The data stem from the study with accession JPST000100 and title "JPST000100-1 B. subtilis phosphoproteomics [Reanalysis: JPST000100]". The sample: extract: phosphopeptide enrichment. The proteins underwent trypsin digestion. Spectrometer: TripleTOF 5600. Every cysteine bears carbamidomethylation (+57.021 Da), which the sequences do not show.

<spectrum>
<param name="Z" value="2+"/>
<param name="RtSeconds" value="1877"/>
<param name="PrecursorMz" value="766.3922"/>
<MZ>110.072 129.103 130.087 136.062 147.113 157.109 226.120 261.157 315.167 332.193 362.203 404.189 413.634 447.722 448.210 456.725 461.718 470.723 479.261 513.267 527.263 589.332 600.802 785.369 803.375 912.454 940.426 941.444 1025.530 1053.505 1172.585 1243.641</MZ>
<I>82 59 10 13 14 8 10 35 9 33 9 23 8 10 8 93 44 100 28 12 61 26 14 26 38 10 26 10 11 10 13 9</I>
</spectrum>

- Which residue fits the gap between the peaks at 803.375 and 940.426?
  Gap of 137.051 observed, consistent with residue mass 137.059 for histidine (H).

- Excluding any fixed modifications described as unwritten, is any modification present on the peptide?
  The answer is no.

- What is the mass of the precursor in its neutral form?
  Neutral mass: 1530.770 Da; formula: (m/z − 1.00728) × 2.

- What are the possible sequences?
  RSHAYTSHLFANK
ID confidence: 0.99
Other possibilities: -

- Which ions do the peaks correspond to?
  imm. H 110.072
y(1)-H2O 129.103
y(1)-NH3 130.087
y(1) 147.113
y(2) 261.157
y(3)-NH3 315.167
y(3) 332.193
b(8)-H2O++ 461.718
b(8)++ 470.723
y(4) 479.261
b(9)++ 527.263
b(10)++ 600.802
b(7)-H2O 785.369
b(7) 803.375
b(8) 940.426
a(9) 1025.530
b(9) 1053.505

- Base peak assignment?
  The ion observed at m/z 470.723 is b(8)++. It represents the first 8 residues (RSHAYTSH), charge 2+.

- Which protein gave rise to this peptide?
  Large ribosomal subunit protein bL35 (rpmI, P55874), residues 24 to 36.